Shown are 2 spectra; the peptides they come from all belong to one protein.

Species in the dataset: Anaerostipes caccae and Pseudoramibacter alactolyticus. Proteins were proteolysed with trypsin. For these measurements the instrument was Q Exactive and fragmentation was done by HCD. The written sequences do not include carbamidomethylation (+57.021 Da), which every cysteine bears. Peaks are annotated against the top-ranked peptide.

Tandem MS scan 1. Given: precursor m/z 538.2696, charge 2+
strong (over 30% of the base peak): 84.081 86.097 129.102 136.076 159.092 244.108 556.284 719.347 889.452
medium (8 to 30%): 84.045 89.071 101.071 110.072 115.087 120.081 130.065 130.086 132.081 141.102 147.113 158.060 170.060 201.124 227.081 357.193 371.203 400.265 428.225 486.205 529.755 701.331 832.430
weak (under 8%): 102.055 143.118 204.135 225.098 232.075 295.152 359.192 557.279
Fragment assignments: 84.081 K-NH3 immonium, 86.097 L/I immonium, 110.072 H immonium, 129.102 y1-H2O, 130.086 y1-NH3, 136.076 Y immonium, 147.113 y1, 159.092 W immonium, 225.098 internal-HS, 244.108 b2, 357.193 b3, 371.203 y3, 428.225 y4, 529.755 parent-NH3++, 556.284 y6, 701.331 y7-H2O, 719.347 y7, 832.430 y8, 889.452 y9
Interpretation: WGIYGAGHSK
Confidence: near certain

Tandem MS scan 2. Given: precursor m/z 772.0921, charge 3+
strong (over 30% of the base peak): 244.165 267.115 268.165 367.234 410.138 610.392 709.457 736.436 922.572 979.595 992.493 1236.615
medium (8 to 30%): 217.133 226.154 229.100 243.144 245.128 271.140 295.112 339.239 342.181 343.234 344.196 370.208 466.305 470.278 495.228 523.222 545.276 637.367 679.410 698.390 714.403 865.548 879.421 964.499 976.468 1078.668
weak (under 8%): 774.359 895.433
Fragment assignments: 217.133 internal-PF-CO, 226.154 y2-H2O, 229.100 internal-PM, 244.165 y2, 245.128 internal-PF, 267.115 a2, 268.165 internal-PGL, 271.140 internal-VGGG, 295.112 b2, 339.239 internal-IKP, 343.234 y3, 344.196 internal-PFV, 367.234 internal-VPGL, 410.138 b3, 470.278 internal-IKPM, 495.228 a4, 523.222 b4, 545.276 b9++, 610.392 y6, 709.457 y7, 865.548 y9, 922.572 y10, 964.499 a8, 979.595 y11, 992.493 b8, 1078.668 y12, 1236.615 b10
Interpretation: MYDIKPMLPFVGGGVVPGLVPK
Confidence: near certain

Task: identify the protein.
Ribulose bisphosphate carboxylase large chain, catalytic domain protein (HMP0721_0955, E6MG22, Pseudoramibacter alactolyticus).

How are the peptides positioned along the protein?
MYDIKPMLPFVGGGVVPGLVPK (351-372), WGIYGAGHSK (434-443).

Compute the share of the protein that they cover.
Out of 448 residues, 32; that is 7%.